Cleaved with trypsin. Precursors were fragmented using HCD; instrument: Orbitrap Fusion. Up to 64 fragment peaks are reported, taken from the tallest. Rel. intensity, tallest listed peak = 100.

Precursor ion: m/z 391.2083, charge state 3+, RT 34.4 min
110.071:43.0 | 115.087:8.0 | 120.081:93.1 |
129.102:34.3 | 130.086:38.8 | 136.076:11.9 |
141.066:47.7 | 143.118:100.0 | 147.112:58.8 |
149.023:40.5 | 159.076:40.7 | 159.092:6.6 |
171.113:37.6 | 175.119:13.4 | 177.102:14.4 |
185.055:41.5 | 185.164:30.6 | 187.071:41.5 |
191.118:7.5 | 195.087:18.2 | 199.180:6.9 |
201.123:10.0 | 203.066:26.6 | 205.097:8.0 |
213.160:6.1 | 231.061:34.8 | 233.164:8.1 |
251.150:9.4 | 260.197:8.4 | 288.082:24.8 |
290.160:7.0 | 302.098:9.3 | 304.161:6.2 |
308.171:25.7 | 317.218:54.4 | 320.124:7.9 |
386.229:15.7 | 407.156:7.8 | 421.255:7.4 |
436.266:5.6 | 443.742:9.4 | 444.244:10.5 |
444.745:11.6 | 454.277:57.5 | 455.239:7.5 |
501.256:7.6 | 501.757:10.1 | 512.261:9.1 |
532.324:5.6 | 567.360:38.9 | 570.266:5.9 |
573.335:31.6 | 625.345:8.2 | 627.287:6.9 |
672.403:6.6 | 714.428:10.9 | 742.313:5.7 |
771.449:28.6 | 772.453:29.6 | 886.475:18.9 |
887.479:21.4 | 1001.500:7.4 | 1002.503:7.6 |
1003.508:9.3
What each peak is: 147.11 is y1, 260.20 is y2, 317.22 is y3, 454.28 is y4, 567.36 is y5, 714.43 is y6, 771.45 is y7, 386.23 is y7^2+, 886.48 is y8, 443.74 is y8^2+, 1001.50 is y9, 501.26 is y9^2+, 171.11 is b2, 129.10 is y1-H2O, 130.09 is y1-NH3, 436.27 is y4-H2O, 143.12 is a2, 159.08 is internal-AD-CO, 177.10 is internal-GF-CO, 187.07 is internal-AD, 195.09 is internal-HG, 203.07 is internal-DD-CO, 205.10 is internal-GF, 231.06 is internal-DD, 251.15 is internal-LH, 288.08 is internal-DDG, 302.10 is internal-ADD, 308.17 is internal-LHG, 320.12 is internal-DGF, 421.26 is internal-LHGI, 455.24 is internal-GFLH, 110.07 is imm(H), 120.08 is imm(F), 444.24 is y8^2+ iso1, 444.75 is y8^2+ iso2, 887.48 is y8 iso1, 1002.50 is y9 iso1, 1003.51 is y9 iso2
Candidate: VADDGFLHGIK
Confidence in the match: high, 99%
Modifications: none | Intensity explained: 73% | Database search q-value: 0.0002 | Order not shown by the fragments: V1-A2